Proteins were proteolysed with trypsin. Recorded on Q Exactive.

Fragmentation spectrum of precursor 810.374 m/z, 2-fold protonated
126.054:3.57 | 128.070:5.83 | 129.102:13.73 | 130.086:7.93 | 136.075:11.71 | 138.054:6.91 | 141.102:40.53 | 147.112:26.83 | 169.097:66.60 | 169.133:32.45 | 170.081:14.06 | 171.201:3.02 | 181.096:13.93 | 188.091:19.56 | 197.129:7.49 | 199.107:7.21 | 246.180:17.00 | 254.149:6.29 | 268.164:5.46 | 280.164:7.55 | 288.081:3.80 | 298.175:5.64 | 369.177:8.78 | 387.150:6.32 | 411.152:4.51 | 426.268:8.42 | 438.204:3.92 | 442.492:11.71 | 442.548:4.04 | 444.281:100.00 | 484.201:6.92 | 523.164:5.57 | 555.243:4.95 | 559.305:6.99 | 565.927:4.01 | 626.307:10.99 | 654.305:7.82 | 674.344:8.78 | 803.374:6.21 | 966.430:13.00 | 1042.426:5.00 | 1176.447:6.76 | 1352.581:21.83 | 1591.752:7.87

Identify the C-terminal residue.
Lysine, K.

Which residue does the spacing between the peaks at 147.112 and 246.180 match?
A difference of 99.068 is observed; it matches valine (V), residue mass 99.068.

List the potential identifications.
1. APVGDDVYEDDPTVK: 0.99

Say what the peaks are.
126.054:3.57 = ? | 128.070:5.83 = ? | 129.102:13.73 = y1-H2O | 130.086:7.93 = y1-NH3 | 136.075:11.71 = Imm-Y | 138.054:6.91 = ? | 141.102:40.53 = a2 | 147.112:26.83 = y1 | 169.097:66.60 = b2 | 169.133:32.45 = internal-PV-CO | 170.081:14.06 = ? | 171.201:3.02 = ? | 181.096:13.93 = internal-PT-H2O | 188.091:19.56 = ? | 197.129:7.49 = internal-PV | 199.107:7.21 = internal-PT | 246.180:17.00 = y2 | 254.149:6.29 = internal-PVG | 268.164:5.46 = b3 | 280.164:7.55 = internal-PTV-H2O | 288.081:3.80 = internal-GDD | 298.175:5.64 = internal-PTV | 369.177:8.78 = internal-PVGD | 387.150:6.32 = internal-VGDD | 411.152:4.51 = ? | 426.268:8.42 = y4-H2O | 438.204:3.92 = ? | 442.492:11.71 = ? | 442.548:4.04 = ? | 444.281:100.00 = y4 | 484.201:6.92 = internal-PVGDD | 523.164:5.57 = internal-YEDD | 555.243:4.95 = b6 | 559.305:6.99 = y5 | 565.927:4.01 = ? | 626.307:10.99 = ? | 654.305:7.82 = b7 | 674.344:8.78 = y6 | 803.374:6.21 = y7 | 966.430:13.00 = y8 | 1042.426:5.00 = ? | 1176.447:6.76 = b11 | 1352.581:21.83 = y12 | 1591.752:7.87 = ?

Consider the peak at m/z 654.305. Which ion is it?
m/z 654.305 is b7: the first 7 residues (APVGDDV), charge 1+.

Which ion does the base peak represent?
m/z 444.281 = y4; the last 4 residues (PTVK), charge 1+.